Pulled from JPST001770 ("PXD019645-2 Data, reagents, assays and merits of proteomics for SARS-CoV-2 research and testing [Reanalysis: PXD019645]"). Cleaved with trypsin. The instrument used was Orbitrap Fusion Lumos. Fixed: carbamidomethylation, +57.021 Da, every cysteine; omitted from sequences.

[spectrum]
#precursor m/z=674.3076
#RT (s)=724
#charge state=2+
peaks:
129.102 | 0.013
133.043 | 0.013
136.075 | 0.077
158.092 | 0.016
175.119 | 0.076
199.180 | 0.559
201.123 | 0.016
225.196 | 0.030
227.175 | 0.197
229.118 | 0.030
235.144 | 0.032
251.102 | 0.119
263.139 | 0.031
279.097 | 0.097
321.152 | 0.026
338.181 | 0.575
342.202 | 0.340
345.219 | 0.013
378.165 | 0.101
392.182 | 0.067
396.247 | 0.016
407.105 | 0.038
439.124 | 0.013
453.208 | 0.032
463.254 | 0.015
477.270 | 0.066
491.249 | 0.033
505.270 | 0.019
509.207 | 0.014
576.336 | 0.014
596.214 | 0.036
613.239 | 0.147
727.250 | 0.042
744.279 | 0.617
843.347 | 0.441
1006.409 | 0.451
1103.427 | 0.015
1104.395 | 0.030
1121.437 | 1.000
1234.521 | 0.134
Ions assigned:
y1 +R 175.119
y2 +Y 338.181
y3 +D 453.208
y4 +C 613.239
y5 +M 744.279
y6 +V 843.347
y7 +Y 1006.409
y8 +D 1121.437
y9 +L 1234.521
b2 +LL 227.175
b3 +D 342.202
y1-NH3 158.092
y2-NH3 321.152
y4-NH3 596.214
y5-NH3 727.250
y8-H2O 1103.427
a2 199.180
int. LD-CO 201.123
int. LD 229.118
int. YV-CO 235.144
int. DY-CO 251.102
int. YV 263.139
int. DY 279.097
int. DYV 378.165
int. LDY 392.182
int. MCD 407.105
int. CDY 439.124
int. LDYV 491.249
int. DYVM 509.207
immonium C(cam) 133.043
immonium Y 136.075
First choice: LLDYVMCDYR
Est. probability: 99%
PTMs: only the fixed ones; Formula: C59H90N14O18S2; Share of listed intensity explained: 96%; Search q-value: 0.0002; Neutral mass: 1346.601 Da; Order not fixed by the main ion series: none